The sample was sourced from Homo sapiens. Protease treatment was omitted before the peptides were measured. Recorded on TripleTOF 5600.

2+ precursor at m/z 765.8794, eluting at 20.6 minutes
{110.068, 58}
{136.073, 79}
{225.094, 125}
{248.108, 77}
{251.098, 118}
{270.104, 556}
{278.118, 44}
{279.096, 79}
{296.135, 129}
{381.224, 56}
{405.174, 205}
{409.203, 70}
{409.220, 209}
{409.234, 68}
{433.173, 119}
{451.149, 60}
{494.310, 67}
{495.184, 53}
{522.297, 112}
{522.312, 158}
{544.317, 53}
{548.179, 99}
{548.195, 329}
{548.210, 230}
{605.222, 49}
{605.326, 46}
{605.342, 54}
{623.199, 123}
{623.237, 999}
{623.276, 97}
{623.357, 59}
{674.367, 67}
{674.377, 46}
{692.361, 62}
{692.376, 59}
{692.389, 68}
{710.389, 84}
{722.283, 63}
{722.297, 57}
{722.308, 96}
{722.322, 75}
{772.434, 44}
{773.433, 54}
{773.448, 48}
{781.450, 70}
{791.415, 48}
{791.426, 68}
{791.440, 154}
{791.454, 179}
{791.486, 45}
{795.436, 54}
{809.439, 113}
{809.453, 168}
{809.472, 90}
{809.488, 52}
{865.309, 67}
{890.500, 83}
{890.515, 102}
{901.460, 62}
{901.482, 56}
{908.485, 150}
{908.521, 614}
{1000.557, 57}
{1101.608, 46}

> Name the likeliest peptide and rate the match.
HSALITSVVPGDYDG (very strong)

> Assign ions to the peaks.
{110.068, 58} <a(1)>
{136.073, 79} <imm. Y>
{225.094, 125} <b(2)>
{248.108, 77} <?>
{251.098, 118} <internal DY-28>
{270.104, 556} <internal PGD>
{278.118, 44} <b(3)-18>
{279.096, 79} <internal DY>
{296.135, 129} <b(3)>
{381.224, 56} <a(4)>
{405.174, 205} <?>
{409.203, 70} <?>
{409.220, 209} <b(4)>
{409.234, 68} <?>
{433.173, 119} <internal PGDY>
{451.149, 60} <y(4)-18>
{494.310, 67} <a(5)>
{495.184, 53} <?>
{522.297, 112} <b(5)>
{522.312, 158} <?>
{544.317, 53} <?>
{548.179, 99} <?>
{548.195, 329} <internal PGDYD>
{548.210, 230} <?>
{605.222, 49} <y(6)-18>
{605.326, 46} <?>
{605.342, 54} <b(6)-18>
{623.199, 123} <?>
{623.237, 999} <y(6)>
{623.276, 97} <?>
{623.357, 59} <b(6)>
{674.367, 67} <?>
{674.377, 46} <?>
{692.361, 62} <?>
{692.376, 59} <b(7)-18>
{692.389, 68} <?>
{710.389, 84} <b(7)>
{722.283, 63} <?>
{722.297, 57} <y(7)>
{722.308, 96} <?>
{722.322, 75} <?>
{772.434, 44} <?>
{773.433, 54} <?>
{773.448, 48} <?>
{781.450, 70} <a(8)>
{791.415, 48} <?>
{791.426, 68} <?>
{791.440, 154} <b(8)-18>
{791.454, 179} <?>
{791.486, 45} <?>
{795.436, 54} <?>
{809.439, 113} <?>
{809.453, 168} <b(8)>
{809.472, 90} <?>
{809.488, 52} <?>
{865.309, 67} <?>
{890.500, 83} <?>
{890.515, 102} <b(9)-18>
{901.460, 62} <?>
{901.482, 56} <?>
{908.485, 150} <?>
{908.521, 614} <b(9)>
{1000.557, 57} <?>
{1101.608, 46} <?>
Another precursor seems to contribute: EGNETVEDIAARLN [z=2] - y(5) 544.317, y(7) 772.434, y(8) 901.482, y(9) 1000.557